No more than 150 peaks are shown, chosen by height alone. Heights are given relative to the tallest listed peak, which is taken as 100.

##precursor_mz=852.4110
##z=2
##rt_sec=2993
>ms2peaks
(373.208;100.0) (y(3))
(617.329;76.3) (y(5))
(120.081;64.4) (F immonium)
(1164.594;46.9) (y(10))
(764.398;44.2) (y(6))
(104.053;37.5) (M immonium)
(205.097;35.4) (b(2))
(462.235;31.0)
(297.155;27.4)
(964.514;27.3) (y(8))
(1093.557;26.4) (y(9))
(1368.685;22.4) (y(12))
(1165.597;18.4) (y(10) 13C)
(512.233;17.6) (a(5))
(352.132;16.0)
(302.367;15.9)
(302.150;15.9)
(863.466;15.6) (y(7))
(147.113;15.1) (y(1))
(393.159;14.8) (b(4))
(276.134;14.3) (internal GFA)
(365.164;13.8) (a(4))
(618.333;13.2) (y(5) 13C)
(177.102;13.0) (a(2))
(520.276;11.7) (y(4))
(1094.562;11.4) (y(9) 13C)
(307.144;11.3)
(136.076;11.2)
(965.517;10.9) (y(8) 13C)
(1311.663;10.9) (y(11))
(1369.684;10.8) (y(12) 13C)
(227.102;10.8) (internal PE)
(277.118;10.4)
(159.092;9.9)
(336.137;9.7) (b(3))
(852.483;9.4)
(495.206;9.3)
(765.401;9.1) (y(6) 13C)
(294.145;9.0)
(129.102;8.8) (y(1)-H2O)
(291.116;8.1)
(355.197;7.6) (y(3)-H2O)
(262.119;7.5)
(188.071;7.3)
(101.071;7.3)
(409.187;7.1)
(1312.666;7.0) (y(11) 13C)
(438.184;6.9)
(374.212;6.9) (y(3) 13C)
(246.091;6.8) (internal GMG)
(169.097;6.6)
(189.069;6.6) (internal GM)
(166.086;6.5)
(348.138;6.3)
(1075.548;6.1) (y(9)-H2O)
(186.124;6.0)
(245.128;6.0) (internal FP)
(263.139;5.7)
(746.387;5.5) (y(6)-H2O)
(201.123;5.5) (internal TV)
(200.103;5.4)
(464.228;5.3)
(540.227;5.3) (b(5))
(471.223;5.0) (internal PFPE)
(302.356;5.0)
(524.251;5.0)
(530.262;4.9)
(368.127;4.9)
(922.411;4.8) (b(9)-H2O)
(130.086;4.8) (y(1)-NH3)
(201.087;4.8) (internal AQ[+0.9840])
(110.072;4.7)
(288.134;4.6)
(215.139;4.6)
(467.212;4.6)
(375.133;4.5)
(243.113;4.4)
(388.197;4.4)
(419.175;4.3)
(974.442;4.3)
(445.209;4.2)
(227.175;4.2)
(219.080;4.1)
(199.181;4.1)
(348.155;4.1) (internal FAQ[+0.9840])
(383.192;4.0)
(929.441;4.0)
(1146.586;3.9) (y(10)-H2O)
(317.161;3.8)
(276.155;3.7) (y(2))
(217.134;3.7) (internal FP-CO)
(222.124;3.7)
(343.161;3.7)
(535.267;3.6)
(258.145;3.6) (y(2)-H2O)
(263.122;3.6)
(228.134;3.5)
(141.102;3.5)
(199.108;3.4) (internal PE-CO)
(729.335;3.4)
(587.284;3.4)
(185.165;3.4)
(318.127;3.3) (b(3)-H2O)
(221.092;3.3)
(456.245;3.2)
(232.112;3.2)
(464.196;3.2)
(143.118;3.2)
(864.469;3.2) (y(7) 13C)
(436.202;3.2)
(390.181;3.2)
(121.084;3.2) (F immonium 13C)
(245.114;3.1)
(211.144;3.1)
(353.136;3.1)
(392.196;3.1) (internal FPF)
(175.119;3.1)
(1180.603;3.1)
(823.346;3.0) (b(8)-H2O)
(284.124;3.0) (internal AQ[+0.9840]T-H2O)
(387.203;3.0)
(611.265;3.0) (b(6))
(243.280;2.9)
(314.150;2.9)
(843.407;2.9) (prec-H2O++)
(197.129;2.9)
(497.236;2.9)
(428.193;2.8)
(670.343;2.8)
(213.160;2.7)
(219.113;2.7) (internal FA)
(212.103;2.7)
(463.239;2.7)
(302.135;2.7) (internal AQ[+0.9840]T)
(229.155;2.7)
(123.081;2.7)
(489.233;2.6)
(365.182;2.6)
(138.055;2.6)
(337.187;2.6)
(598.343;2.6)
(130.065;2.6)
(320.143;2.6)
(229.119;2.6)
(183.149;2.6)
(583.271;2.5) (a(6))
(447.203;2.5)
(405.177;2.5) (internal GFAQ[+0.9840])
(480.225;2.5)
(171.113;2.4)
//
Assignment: FGMGFAQ[+0.9840]TVFPFPEK
Confidence: 0.99
Modified residues: deamidation on Q7
Theoretical neutral mass: 1702.8065 Da
Mass error: +0.5 ppm
Order not shown by the fragments: F1-G2

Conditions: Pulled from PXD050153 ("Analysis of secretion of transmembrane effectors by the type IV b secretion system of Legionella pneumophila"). This sample is of Legionella pneumophila origin. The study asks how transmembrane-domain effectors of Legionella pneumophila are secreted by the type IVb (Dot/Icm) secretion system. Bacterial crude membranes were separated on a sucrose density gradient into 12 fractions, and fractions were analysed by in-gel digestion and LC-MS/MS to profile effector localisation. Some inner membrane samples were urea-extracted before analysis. The protease used was trypsin. Instrument used: Q Exactive. Fragmentation used: HCD.